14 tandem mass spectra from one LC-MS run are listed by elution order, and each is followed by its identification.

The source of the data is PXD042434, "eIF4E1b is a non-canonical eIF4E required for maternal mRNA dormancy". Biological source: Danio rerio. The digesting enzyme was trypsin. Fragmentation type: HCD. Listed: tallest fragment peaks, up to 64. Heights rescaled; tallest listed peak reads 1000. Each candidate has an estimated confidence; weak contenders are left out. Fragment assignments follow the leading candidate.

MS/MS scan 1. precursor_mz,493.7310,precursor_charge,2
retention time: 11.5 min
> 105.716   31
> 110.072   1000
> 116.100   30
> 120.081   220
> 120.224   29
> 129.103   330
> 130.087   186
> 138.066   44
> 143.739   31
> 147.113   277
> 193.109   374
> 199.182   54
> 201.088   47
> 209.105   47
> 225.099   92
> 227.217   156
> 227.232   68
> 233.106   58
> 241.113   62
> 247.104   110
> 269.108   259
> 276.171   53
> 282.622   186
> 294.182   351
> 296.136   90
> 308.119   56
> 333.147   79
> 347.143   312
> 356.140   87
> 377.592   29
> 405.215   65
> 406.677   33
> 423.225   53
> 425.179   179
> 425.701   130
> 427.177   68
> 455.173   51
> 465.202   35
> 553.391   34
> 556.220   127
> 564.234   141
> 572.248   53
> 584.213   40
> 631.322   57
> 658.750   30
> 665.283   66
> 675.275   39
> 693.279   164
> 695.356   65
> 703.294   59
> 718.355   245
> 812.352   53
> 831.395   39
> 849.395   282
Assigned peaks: 147.113 [y1 +K], 294.182 [y2 +F], 423.225 [y3 +E], 631.322 [y5 +HA], 718.355 [y6 +S], 849.395 [y7 +M], 269.108 [b2 +HM], 356.140 [b3 +S], 247.104 [b4^2 +H], 564.234 [b5 +A], 282.622 [b5^2], 693.279 [b6 +E], 347.143 [b6^2], 129.103 [y1-18], 130.087 [y1-17], 276.171 [y2-18], 405.215 [y3-18], 675.275 [b6-18], 241.113 [a2], 665.283 [a6], 201.088 [internal-AE], 209.105 [internal-HA], 225.099 [internal-SH], 296.136 [internal-SHA], 425.179 [internal-SHAE], 427.177 [internal-MSHA], 110.072 [imm H], 120.081 [imm F]
Peptide call: HMSHAEFK
Conf.: very strong
Close rivals: none
Cleavages seen: 7 of 7
Source protein: Stalled ribosome sensor GCN1 (gcn1, A0AC58G8S1)
Order taken from the database: none

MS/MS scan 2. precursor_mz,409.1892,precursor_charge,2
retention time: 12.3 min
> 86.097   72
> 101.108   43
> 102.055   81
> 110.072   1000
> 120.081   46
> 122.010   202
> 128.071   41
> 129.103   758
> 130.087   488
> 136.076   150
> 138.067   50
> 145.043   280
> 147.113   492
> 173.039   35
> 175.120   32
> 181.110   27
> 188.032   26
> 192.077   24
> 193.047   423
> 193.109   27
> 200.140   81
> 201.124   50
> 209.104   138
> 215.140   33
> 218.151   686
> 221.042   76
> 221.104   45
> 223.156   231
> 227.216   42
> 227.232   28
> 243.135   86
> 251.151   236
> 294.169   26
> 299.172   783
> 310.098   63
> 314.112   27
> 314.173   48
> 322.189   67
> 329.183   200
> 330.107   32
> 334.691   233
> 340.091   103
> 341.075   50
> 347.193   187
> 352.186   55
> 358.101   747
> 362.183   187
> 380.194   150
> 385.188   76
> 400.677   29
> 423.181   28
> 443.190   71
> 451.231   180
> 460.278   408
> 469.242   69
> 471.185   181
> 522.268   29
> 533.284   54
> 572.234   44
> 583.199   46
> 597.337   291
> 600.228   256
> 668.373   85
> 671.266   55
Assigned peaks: 147.113 [y1 +K], 218.151 [y2 +A], 347.193 [y3 +E], 460.278 [y4 +I], 597.337 [y5 +H], 299.172 [y5^2], 668.373 [y6 +A], 334.691 [y6^2], 221.042 [b2 +C[+45.9877]A], 358.101 [b3 +H], 471.185 [b4 +I], 600.228 [b5 +E], 671.266 [b6 +A], 129.103 [y1-18], 130.087 [y1-17], 200.140 [y2-18], 201.124 [y2-17], 329.183 [y3-18], 340.091 [b3-18], 122.010 [a1], 193.047 [a2], 330.107 [a3], 443.190 [a4], 572.234 [a5], 400.677 [precursor-17^2], 181.110 [internal-AH-28], 209.104 [internal-AH], 215.140 [internal-IE-28], 223.156 [internal-HI-28], 243.135 [internal-IE], 251.151 [internal-HI], 314.173 [internal-IEA], 322.189 [internal-AHI], 362.183 [internal-HIE-18], 380.194 [internal-HIE], 451.231 [internal-AHIE], 86.097 [imm L/I], 101.108 [imm K], 102.055 [imm E], 110.072 [imm H]
Peptide call: C[+45.9877]AHIEAK
Conf.: strong
Close rivals: none
Source protein: Nucleosome assembly protein 1-like 1 isoform X1 (nap1l1, A0A8M2BJ06)

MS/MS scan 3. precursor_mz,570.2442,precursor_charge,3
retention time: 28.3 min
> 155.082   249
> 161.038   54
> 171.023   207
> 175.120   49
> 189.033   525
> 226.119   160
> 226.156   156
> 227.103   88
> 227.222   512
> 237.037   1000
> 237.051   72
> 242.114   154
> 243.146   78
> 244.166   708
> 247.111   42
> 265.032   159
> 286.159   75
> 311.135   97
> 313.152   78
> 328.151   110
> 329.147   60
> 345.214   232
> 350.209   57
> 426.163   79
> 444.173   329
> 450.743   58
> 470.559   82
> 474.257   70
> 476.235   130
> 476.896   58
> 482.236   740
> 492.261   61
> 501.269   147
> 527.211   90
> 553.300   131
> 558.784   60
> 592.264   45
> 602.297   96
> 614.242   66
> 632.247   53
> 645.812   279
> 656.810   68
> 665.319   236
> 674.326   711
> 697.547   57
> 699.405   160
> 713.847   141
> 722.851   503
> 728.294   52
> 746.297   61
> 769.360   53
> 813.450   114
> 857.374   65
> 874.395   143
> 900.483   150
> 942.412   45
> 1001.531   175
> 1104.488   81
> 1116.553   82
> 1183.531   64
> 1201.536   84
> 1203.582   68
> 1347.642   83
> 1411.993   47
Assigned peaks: 244.166 [y2 +PK], 345.214 [y3 +T], 474.257 [y4 +E], 286.159 [y5^2 +P], 699.405 [y6 +K], 350.209 [y6^2], 813.450 [y7 +N], 900.483 [y8 +S], 450.743 [y8^2], 1001.531 [y9 +T], 501.269 [y9^2], 1116.553 [y10 +D], 558.784 [y10^2], 1203.582 [y11 +S], 602.297 [y11^2], 645.812 [y12^2 +S], 1347.642 [y13 +G], 674.326 [y13^2], 722.851 [y14^2 +P], 482.236 [y14^3], 265.032 [b2 +DC[+45.9877]], 226.156 [y2-18], 553.300 [y5-18], 492.261 [y9-18^2], 665.319 [y13-18^2], 713.847 [y14-18^2], 237.037 [a2], 155.082 [internal-PG], 227.103 [internal-PE], 242.114 [internal-PGS], 243.146 [internal-NK], 328.151 [internal-PET], 329.147 [internal-PGSS], 444.173 [internal-PGSSD]
Peptide call: DC[+45.9877]PGSSDTSNKPETPK
Conf.: strong
Close rivals: none
Source protein: Transcription elongation factor (tcea2, F1QTS2)

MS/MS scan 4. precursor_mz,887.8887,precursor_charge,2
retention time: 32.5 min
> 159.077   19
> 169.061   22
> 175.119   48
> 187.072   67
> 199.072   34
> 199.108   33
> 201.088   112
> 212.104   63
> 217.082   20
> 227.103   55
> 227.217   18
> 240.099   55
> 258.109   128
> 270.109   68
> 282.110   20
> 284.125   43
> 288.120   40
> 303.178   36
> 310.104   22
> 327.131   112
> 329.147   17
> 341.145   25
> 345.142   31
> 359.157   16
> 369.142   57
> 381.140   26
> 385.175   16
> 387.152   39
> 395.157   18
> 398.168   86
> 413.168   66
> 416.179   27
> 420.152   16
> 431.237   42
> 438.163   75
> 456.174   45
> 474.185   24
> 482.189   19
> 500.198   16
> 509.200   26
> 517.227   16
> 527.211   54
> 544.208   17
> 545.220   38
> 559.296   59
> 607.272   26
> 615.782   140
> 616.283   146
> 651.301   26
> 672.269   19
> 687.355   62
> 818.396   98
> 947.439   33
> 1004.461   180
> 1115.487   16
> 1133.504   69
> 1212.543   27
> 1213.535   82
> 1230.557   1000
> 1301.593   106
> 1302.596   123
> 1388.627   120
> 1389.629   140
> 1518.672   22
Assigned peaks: 175.119 [y1 +R], 303.178 [y2 +Q], 431.237 [y3 +Q], 559.296 [y4 +Q], 687.355 [y5 +Q], 818.396 [y6 +M], 947.439 [y7 +E], 1004.461 [y8 +G], 1133.504 [y9 +E], 1230.557 [y10 +P], 615.782 [y10^2], 1301.593 [y11 +A], 651.301 [y11^2], 1388.627 [y12 +S], 187.072 [b2 +EG], 258.109 [b3 +A], 387.152 [b4 +E], 474.185 [b5 +S], 545.220 [b6 +A], 1115.487 [y9-18], 1212.543 [y10-18], 1213.535 [y10-17], 607.272 [y10-17^2], 169.061 [b2-18], 240.099 [b3-18], 369.142 [b4-18], 456.174 [b5-18], 527.211 [b6-18], 159.077 [a2], 359.157 [a4], 517.227 [a6], 199.072 [internal-ES-18], 199.108 [internal-PE-28], 201.088 [internal-AE], 217.082 [internal-ES], 227.103 [internal-PE], 270.109 [internal-AES-18], 284.125 [internal-PEG], 288.120 [internal-AES], 345.142 [internal-GAES], 385.175 [internal-ESAP], 413.168 [internal-PEGE], 544.208 [internal-PEGEM], 672.269 [internal-PEGEMQ], 616.283 [y10^2 isotope], 1302.596 [y11 isotope], 1389.629 [y12 isotope]
Peptide call: EGAESAPEGEMQQQQR
Conf.: very strong
Close rivals: none
Cleavages seen: 14 of 15
Source protein: Y-box-binding protein 1 (ybx1, B5DE31)
Order taken from the database: E1-G2

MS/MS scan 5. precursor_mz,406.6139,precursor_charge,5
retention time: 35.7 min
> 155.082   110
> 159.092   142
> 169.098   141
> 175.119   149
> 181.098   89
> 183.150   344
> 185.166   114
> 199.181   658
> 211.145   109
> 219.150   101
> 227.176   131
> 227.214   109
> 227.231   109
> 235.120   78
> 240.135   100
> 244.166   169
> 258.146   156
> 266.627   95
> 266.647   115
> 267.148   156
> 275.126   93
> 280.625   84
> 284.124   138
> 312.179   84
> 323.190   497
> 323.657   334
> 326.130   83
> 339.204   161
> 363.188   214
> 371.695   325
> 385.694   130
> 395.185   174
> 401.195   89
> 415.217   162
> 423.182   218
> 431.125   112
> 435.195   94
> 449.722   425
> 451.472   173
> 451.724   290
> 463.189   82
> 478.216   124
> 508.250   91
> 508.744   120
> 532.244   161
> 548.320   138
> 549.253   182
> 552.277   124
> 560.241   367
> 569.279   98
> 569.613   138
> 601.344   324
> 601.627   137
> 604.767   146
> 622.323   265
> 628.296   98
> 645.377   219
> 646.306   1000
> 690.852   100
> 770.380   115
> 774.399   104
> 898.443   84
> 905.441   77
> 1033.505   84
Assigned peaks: 363.188 [y3 +SEK], 478.216 [y4 +D], 549.253 [y5 +A], 646.306 [y6 +P], 323.657 [y6^2], 774.399 [y7 +K], 905.441 [y8 +M], 1033.505 [y9 +Q], 622.323 [y11^2 +PI], 415.217 [y11^3], 690.852 [y12^2 +H], 569.279 [y15^3 +GMH], 601.627 [y16^3 +P], 227.176 [b2 +IL], 258.146 [y2-18], 628.296 [y6-18], 508.250 [y9-18^2], 508.744 [y9-17^2], 199.181 [a2], 284.124 [internal-PAD], 326.130 [internal-GMH], 339.204 [internal-PIQ], 423.182 [internal-PGMH], 463.189 [internal-GMHH], 560.241 [internal-PGMHH], 569.613 [y15^3 isotope]
Peptide call: ILPGMHHPIQMKPADSEK
Conf.: very strong
Close rivals: none
Cleavages seen: 11 of 17
Source protein: CUGBP Elav-like family member 1 (celf1, Q9IBD0)
Order taken from the database: G4-H6, P8-I9, S16-K18

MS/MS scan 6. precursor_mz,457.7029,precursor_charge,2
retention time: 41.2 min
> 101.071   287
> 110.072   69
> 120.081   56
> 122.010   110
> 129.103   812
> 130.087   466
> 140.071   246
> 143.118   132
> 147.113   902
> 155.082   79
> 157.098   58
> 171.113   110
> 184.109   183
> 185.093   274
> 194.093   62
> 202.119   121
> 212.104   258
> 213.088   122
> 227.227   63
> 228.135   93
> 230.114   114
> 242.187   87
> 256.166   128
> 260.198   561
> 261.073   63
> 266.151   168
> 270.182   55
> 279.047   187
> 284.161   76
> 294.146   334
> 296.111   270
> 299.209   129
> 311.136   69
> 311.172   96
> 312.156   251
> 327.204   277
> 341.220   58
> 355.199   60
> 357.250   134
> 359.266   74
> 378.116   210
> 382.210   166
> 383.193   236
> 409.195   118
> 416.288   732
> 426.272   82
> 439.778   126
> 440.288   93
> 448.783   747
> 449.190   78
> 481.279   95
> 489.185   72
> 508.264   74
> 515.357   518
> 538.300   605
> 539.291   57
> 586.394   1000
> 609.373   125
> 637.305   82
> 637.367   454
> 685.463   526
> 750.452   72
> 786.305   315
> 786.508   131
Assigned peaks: 147.113 [y1 +K], 296.111 [y2 +C[+45.9877]], 409.195 [y3 +L], 508.264 [y4 +V], 637.305 [y5 +E], 786.305 [y6 +C[+45.9877]], 129.103 [y1-18], 130.087 [y1-17], 261.073 [b2-17], 489.185 [b4-17], 449.190 [precursor-17^2]
Peptide call: KC[+45.9877]EVLC[+45.9877]K
Conf.: strong
Close rivals: none
Source protein: Transmembrane 9 superfamily member (tm9sf4, F1Q4U1)

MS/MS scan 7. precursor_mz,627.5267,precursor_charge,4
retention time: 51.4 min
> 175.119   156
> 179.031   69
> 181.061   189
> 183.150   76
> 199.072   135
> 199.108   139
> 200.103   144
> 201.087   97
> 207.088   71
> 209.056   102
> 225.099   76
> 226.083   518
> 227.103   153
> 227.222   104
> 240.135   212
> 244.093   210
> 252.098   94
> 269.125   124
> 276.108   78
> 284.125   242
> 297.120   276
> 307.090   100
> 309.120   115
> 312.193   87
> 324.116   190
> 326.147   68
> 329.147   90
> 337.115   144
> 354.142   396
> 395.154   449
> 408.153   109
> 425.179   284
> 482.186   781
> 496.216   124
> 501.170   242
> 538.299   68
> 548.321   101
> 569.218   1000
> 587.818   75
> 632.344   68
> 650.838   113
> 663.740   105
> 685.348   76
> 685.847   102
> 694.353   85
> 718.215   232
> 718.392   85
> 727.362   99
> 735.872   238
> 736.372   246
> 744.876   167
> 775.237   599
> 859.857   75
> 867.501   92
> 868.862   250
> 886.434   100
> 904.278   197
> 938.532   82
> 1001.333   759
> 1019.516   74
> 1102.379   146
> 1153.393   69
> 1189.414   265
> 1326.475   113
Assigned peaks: 175.119 [y1 +R], 324.116 [y2 +C[+45.9877]], 395.154 [y3 +A], 482.186 [y4 +S], 569.218 [y5 +S], 718.215 [y6 +C[+45.9877]], 775.237 [y7 +G], 904.278 [y8 +E], 1001.333 [y9 +P], 501.170 [y9^2], 1102.379 [y10 +T], 1189.414 [y11 +S], 1326.475 [y12 +H], 663.740 [y12^2], 868.862 [y16^2], 244.093 [b2 +EN], 307.090 [y2-17], 276.108 [y5-18^2], 859.857 [y16-18^2], 226.083 [b2-18], 297.120 [b3-18], 354.142 [b4-18], 425.179 [b5-18], 496.216 [b6-18], 650.838 [b13-18^2], 694.353 [b14-18^2], 744.876 [b15-18^2], 886.434 [b18-18^2], 199.108 [internal-TP], 200.103 [internal-AGA], 201.087 [internal-AE], 207.088 [internal-HS-18], 225.099 [internal-HS], 227.103 [internal-PE], 284.125 [internal-PEG], 312.193 [internal-PIT], 326.147 [internal-HST], 329.147 [internal-GAAE], 548.321 [internal-PITVH]
Peptide call: ENAGAAEKPITVHSTPEGC[+45.9877]SSAC[+45.9877]R
Conf.: strong
Close rivals: none
Source protein: Insulin-like growth factor 2 mRNA-binding protein 3 (igf2bp3, Q9PW80)

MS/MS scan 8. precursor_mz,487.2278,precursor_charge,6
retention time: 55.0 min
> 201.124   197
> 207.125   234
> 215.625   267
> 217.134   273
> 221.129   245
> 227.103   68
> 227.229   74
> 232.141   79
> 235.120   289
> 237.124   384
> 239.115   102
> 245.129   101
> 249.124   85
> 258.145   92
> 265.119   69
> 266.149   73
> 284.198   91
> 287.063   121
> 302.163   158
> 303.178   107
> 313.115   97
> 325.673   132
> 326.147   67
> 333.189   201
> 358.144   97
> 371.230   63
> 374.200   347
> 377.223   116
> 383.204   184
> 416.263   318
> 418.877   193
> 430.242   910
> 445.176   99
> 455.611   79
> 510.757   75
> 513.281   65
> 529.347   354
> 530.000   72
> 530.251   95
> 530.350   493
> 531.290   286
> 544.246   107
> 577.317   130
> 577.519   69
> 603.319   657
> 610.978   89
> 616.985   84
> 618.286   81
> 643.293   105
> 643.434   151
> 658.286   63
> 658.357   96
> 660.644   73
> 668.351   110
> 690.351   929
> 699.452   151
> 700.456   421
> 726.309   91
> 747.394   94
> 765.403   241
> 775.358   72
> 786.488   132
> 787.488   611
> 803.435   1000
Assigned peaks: 232.141 [y2 +GR], 333.189 [y3 +T], 430.242 [y4 +P], 215.625 [y4^2], 531.290 [y5 +T], 266.149 [y5^2], 668.351 [y6 +H], 765.403 [y7 +P], 383.204 [y7^2], 616.985 [y16^3], 513.281 [y5-18], 325.673 [y6-18^2], 747.394 [y7-18], 374.200 [y7-18^2], 510.757 [y9-18^2], 326.147 [internal-STH]
Peptide call: SPFTYSTHC[+45.9877]PPRPEPHSWPHTPTGR
Conf.: strong
Close rivals: none
Source protein: PAT1 homolog 2 (patl2, E7FAC4)
Apparently also in the isolation window: GIISPEMVK (2+, m/z 487.27): 284.198 [b3], 371.230 [b4], 377.223 [y3], 603.319 [y5], 690.351 [y6], 803.435 [y7]

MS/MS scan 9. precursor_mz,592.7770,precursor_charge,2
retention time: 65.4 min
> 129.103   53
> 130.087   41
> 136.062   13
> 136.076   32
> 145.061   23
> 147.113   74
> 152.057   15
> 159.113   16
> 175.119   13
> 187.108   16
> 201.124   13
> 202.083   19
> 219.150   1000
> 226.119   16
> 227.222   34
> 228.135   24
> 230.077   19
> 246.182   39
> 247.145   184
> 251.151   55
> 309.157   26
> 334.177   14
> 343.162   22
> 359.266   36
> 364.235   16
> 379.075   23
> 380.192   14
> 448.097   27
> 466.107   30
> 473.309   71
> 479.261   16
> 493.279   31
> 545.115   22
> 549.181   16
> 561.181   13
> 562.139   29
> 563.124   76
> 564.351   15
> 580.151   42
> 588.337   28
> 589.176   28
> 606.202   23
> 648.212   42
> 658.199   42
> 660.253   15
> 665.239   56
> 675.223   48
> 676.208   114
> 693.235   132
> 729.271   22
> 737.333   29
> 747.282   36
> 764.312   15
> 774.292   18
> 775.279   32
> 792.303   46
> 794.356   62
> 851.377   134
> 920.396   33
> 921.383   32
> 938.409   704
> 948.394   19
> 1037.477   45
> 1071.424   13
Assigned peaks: 147.113 [y1 +K], 246.182 [y2 +V], 359.266 [y3 +L], 473.309 [y4 +N], 588.337 [y5 +D], 737.333 [y6 +C[+45.9877]], 794.356 [y7 +G], 851.377 [y8 +G], 938.409 [y9 +S], 1037.477 [y10 +V], 247.145 [b2 +FV], 334.177 [b3 +S], 129.103 [y1-18], 130.087 [y1-17], 920.396 [y9-18], 921.383 [y9-17], 219.150 [a2], 145.061 [internal-SG], 159.113 [internal-VS-28], 187.108 [internal-VS], 202.083 [internal-SGG], 228.135 [internal-NL], 230.077 [internal-DN], 343.162 [internal-DNL], 379.075 [internal-C[+45.9877]DN]
Peptide call: FVSGGC[+45.9877]DNLVK
Conf.: strong
Close rivals: none
Source protein: Protein SEC13 homolog (sec13, Q7T2E1)

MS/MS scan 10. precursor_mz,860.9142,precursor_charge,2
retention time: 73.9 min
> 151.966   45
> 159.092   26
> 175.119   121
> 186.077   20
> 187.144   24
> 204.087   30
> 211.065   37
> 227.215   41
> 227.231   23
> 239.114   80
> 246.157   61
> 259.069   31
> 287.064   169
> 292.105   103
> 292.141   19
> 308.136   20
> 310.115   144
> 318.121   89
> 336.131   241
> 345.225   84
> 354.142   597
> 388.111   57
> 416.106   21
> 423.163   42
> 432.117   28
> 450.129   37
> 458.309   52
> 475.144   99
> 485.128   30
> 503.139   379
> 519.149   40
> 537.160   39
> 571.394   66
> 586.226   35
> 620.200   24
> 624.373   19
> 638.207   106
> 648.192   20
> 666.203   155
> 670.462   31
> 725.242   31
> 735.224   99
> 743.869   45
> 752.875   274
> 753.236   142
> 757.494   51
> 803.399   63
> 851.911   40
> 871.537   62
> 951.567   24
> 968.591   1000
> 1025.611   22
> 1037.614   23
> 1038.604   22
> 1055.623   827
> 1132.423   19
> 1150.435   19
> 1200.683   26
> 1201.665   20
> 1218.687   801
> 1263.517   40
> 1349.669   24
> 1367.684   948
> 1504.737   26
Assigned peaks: 175.119 [y1 +R], 246.157 [y2 +A], 345.225 [y3 +V], 458.309 [y4 +I], 571.394 [y5 +L], 670.462 [y6 +V], 757.494 [y7 +S], 871.537 [y8 +N], 968.591 [y9 +P], 1055.623 [y10 +S], 1218.687 [y11 +Y], 1367.684 [y12 +C[+45.9877]], 1504.737 [y13 +H], 752.875 [y13^2], 803.399 [y14^2 +T], 354.142 [b3 +DTH], 503.139 [b4 +C[+45.9877]], 666.203 [b5 +Y], 753.236 [b6 +S], 1150.435 [b10], 1263.517 [b11 +L], 951.567 [y9-17], 1037.614 [y10-18], 1038.604 [y10-17], 1200.683 [y11-18], 1201.665 [y11-17], 1349.669 [y12-18], 743.869 [y13-18^2], 336.131 [b3-18], 485.128 [b4-18], 648.192 [b5-18], 735.224 [b6-18], 1132.423 [b10-18], 475.144 [a4], 638.207 [a5], 725.242 [a6], 851.911 [precursor-18^2], 239.114 [internal-TH], 259.069 [internal-HC[+45.9877]-28], 287.064 [internal-HC[+45.9877]], 388.111 [internal-THC[+45.9877]], 450.129 [internal-HC[+45.9877]Y], 537.160 [internal-HC[+45.9877]YS], 624.373 [internal-PNSVLI]
Peptide call: DTHC[+45.9877]YSPNSVLIVAR
Conf.: strong
Close rivals: none
Source protein: Si:ch211-250e5.16 protein (si:ch211-250e5.16, A7E2K6)

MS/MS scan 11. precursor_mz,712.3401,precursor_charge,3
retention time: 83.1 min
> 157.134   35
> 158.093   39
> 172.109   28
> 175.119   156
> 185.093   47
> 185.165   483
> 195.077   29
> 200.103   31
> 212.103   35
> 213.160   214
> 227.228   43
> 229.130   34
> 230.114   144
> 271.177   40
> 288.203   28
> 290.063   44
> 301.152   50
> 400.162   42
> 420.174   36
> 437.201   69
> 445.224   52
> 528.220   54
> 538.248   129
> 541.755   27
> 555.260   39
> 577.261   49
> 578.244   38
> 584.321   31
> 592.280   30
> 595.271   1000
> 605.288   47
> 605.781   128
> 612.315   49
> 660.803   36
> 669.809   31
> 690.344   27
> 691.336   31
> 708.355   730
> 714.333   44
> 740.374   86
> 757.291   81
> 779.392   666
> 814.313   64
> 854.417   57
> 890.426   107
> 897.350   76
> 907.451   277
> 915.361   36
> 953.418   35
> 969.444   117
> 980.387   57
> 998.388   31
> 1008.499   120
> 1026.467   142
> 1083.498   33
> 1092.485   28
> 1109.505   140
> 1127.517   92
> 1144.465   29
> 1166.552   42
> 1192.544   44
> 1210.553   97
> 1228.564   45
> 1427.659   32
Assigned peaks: 175.119 [y1 +R], 288.203 [y2 +L], 437.201 [y3 +C[+45.9877]], 538.248 [y4 +T], 595.271 [y5 +G], 708.355 [y6 +L], 779.392 [y7 +A], 907.451 [y8 +Q], 1008.499 [y9 +T], 213.160 [b2 +LV], 612.315 [b5 +FDH], 740.374 [b6 +Q], 854.417 [b7 +N], 969.444 [b8 +D], 1026.467 [b9 +G], 1127.517 [b10 +T], 1228.564 [b11 +T], 1427.659 [b13 +QA], 714.333 [b13^2], 158.093 [y1-17], 271.177 [y2-17], 420.174 [y3-17], 577.261 [y5-18], 578.244 [y5-17], 690.344 [y6-18], 890.426 [y8-17], 445.224 [y8-18^2], 953.418 [y17-17^2], 1109.505 [b10-18], 555.260 [b10-18^2], 1210.553 [b11-18], 605.781 [b11-18^2], 669.809 [b12-18^2], 185.165 [a2], 584.321 [a5], 172.109 [internal-QA-28], 200.103 [internal-QA], 212.103 [internal-TQ-18], 230.114 [internal-TQ], 301.152 [internal-TQA], 400.162 [internal-FDH], 528.220 [internal-FDHQ]
Peptide call: LVFDHQNDGTTQALGTC[+45.9877]LR
Conf.: strong
Close rivals: none
Source protein: Protein ERGIC-53 precursor (lman1, A0AB13A3S9)

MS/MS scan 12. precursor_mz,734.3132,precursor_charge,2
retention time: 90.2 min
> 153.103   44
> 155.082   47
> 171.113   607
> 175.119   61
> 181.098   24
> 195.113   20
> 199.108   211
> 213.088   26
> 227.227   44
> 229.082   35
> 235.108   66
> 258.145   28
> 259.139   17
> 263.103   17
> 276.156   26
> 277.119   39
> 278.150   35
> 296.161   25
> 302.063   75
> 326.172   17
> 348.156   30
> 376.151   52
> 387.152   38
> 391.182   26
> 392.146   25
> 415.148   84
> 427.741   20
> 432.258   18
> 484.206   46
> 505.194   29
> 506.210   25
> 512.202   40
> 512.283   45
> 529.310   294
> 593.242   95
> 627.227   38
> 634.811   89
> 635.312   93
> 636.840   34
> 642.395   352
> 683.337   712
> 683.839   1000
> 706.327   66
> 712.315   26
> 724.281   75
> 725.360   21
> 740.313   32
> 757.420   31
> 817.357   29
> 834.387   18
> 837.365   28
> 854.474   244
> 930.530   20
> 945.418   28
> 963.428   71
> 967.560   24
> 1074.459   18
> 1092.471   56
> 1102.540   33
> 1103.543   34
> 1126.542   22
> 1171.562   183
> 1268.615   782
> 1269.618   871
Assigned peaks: 276.156 [y2 +EK], 391.182 [y3 +D], 506.210 [y4 +D], 593.242 [y5 +S], 706.327 [y6 +L], 834.387 [y7 +Q], 963.428 [y8 +E], 1092.471 [y9 +E], 229.082 [b2 +[+42.0106]-AD], 376.151 [b3 +F], 505.194 [b4 +E], 258.145 [y2-18], 817.357 [y7-17], 945.418 [y8-18], 1074.459 [y9-18], 348.156 [a3]
Peptide call: [+42.0106]-ADFEEQLSDDEK
Conf.: strong
Close rivals: none
Cleavages seen: 9 of 11
Source protein: F-actin-capping protein subunit alpha (capza1a, Q7ZUR4)
Order taken from the database: A1-D2, E11-K12

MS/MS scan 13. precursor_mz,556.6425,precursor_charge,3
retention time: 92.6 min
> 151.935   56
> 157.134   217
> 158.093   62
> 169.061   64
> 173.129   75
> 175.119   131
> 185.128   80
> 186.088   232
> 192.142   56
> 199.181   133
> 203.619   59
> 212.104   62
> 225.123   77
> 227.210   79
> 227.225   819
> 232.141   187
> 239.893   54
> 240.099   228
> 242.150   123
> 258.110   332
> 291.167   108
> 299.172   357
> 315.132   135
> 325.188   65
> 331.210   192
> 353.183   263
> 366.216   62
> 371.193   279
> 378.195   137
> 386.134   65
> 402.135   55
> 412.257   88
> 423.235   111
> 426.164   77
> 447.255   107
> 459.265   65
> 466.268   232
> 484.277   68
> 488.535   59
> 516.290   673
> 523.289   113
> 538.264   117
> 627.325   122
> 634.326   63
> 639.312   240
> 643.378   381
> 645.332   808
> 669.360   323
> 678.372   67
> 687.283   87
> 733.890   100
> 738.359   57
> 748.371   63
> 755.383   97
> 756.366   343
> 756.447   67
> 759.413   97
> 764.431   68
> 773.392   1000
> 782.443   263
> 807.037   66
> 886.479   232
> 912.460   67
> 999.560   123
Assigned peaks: 175.119 [y1 +R], 232.141 [y2 +G], 331.210 [y3 +V], 459.265 [y4 +Q], 516.290 [y5 +G], 645.332 [y6 +E], 773.392 [y7 +Q], 886.479 [y8 +L], 999.560 [y9 +L], 258.110 [b2 +EQ], 371.193 [b3 +L], 484.277 [b4 +I], 669.360 [b6 +GQ], 782.443 [b7 +L], 158.093 [y1-17], 627.325 [y6-18], 755.383 [y7-18], 756.366 [y7-17], 378.195 [y7-18^2], 240.099 [b2-18], 353.183 [b3-18], 466.268 [b4-18], 523.289 [b5-18], 764.431 [b7-18], 186.088 [internal-GQ], 242.150 [internal-QL], 299.172 [internal-IGQ], 315.132 [internal-QEG], 412.257 [internal-QLIG]
Peptide call: EQLIGQLLQEGQVGR
Conf.: very strong
Close rivals: none
Cleavages seen: 12 of 14
Source protein: NF-kappa-B-repressing factor (nkrf, A0A0R4IUL8)
Order taken from the database: E1-Q2, G5-Q6

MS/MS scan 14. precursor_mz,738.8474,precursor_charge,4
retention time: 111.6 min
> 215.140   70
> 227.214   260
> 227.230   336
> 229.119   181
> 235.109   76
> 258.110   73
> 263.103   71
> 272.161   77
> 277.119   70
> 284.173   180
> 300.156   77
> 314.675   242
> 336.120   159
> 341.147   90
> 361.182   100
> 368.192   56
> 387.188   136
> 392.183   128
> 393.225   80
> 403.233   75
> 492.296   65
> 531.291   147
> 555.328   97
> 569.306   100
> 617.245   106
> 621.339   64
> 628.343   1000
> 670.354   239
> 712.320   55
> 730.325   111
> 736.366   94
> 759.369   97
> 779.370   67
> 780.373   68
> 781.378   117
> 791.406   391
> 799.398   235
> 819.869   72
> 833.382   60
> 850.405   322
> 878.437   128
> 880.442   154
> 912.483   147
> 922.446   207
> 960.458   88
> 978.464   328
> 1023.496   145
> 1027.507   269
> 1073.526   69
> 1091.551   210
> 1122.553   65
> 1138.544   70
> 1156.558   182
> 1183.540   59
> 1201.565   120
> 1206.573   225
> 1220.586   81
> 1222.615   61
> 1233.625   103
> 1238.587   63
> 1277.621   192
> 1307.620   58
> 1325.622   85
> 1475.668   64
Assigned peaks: 284.173 [y2 +HK], 569.306 [y5 +GEV], 670.354 [y6 +T], 799.398 [y7 +E], 912.483 [y8 +L], 1027.507 [y9 +D], 1156.558 [y10 +E], 1475.668 [y13 +GDF], 819.869 [y14^2 +Y], 258.110 [b3 +DAA], 1201.565 [b11], 1138.544 [y10-18], 341.147 [b4-18], 1183.540 [b11-18], 336.120 [internal-YGD], 387.188 [internal-TGEV]
Peptide call: DAATLLKEDDELYGDFEDLETGEVHK
Conf.: strong
Close rivals: none
Cleavages seen: 11 of 25
Source protein: BMS1 ribosome biogenesis factor (bms1, E7F349)
Order taken from the database: D1-A3, T4-E11, G14-F16, G22-V24, H25-K26
Apparently also in the isolation window: LGEHNIDVLEGNEQFINAAK (3+, m/z 737.71): 300.156 [b3], 403.233 [y4], 779.370 [b7], 878.437 [b8], 1091.551 [y10]